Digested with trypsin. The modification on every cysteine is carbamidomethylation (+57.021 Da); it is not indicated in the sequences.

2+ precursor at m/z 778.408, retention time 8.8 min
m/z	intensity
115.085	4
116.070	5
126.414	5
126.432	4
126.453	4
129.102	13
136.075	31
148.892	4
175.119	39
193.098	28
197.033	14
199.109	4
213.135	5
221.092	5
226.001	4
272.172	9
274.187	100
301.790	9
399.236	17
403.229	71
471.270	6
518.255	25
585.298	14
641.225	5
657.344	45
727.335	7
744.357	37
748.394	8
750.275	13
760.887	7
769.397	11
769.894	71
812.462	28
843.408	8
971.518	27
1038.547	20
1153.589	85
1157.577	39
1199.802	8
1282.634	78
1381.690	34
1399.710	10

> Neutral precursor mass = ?
1554.801 Da, the result of (m/z minus 1.00728) times 2.

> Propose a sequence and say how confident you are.
LERGEVKPEDEVR
Estimated probability: 0.99

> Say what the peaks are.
{"274.187": "y2", "1153.589": "b10", "1282.634": "b11", "769.894": "p-NH3 2+", "403.229": "y3", "657.344": "y11 2+", "1157.577": "y10", "175.119": "y1", "744.357": "y6", "1381.690": "b12", "812.462": "b7", "971.518": "y8", "518.255": "y4", "1038.547": "b9", "399.236": "b3", "585.298": "b5", "769.397": "p-H2O 2+", "727.335": "y6-NH3"}

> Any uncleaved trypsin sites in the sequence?
The count is 1, after R3.

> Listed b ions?
b3, b5, b7, b9, b10, b11 and b12.